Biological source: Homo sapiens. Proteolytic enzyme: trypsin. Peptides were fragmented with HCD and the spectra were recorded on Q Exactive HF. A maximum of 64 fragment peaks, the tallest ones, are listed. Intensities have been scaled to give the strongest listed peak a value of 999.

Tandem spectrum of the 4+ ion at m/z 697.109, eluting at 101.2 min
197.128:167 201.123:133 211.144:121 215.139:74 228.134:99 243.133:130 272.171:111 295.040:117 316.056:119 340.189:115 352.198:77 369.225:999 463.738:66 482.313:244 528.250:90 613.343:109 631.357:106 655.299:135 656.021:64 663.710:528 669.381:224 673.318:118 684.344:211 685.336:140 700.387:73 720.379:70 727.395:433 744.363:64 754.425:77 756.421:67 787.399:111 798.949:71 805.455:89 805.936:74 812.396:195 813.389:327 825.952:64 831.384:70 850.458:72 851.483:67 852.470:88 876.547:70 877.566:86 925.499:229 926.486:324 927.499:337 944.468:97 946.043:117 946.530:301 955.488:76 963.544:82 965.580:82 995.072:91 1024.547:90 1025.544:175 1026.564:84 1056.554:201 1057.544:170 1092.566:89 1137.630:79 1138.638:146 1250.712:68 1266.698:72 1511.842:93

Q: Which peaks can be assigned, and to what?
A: 272.171 [y2] | 369.225 [y3] | 482.313 [y4] | 613.343 [y5] | 727.395 [y6] | 927.499 [y8] | 1056.554 [y9] | 1266.698 [y11] | 673.318 [b6] | 744.363 [b7] | 831.384 [b8] | 944.468 [b9] | 1057.544 [b10] | 352.198 [y3-NH3] | 655.299 [b6-H2O] | 813.389 [b8-H2O] | 340.189 [internal PIE]

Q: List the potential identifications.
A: TTQQDVASLLEEFGPIESINMIPPR, probability 99%

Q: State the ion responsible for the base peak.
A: Assignment for m/z 369.225: y3, i.e. the last 3 residues (PPR), charge 1+.

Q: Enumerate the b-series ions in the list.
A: b6, b7, b8, b9 and b10.

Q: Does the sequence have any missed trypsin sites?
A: Count: 0.

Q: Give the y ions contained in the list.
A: y2, y3, y4, y5, y6, y8, y9 and y11.